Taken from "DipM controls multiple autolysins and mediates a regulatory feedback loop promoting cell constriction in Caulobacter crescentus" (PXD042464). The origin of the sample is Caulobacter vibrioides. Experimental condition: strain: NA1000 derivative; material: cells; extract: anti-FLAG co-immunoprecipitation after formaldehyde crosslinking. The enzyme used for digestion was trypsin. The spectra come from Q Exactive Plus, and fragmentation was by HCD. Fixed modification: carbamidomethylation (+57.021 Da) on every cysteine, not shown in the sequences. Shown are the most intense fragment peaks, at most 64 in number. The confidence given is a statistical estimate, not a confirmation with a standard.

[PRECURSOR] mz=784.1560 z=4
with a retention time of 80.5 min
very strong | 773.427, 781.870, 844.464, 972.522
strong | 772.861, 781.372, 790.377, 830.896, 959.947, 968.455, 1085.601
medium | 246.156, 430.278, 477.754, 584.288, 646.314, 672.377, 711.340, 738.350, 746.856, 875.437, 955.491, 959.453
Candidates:
1. QTHGARPWAGIDMASVAADIIQATNQIAAR (prob. 0.90)
PTMs: none
Molecular formula: C134H217N43O42S
Mass error: +2.0 ppm
Share of listed intensity explained: 92%
Bond coverage: 12 of 29
Protein: N-acyl-L-amino acid amidohydrolase (CCNA_02540, A0A0H3C9C6)
Species: Caulobacter vibrioides
Order taken from the database: Q1-M13, V16-A17, A18-D19, N25-Q26, I27-A28, A29-R30
Peak annotations: y8 = 844.46, y9 = 972.52, y7 = 773.43, b15-NH3^2 = 781.87, b19^2 = 968.46, b15^2 = 790.38, b19-NH3^2 = 959.95, y10 = 1085.60, b15-H2O^2 = 781.37, b16-H2O^2 = 830.90, b19-H2O^2 = 959.45, y6 = 672.38, y4 = 430.28, y9-NH3 = 955.49, b14-NH3^2 = 738.35, b17^2 = 875.44, y2 = 246.16, b14^2 = 746.86, b13^2 = 711.34, y9-H2O^2 = 477.75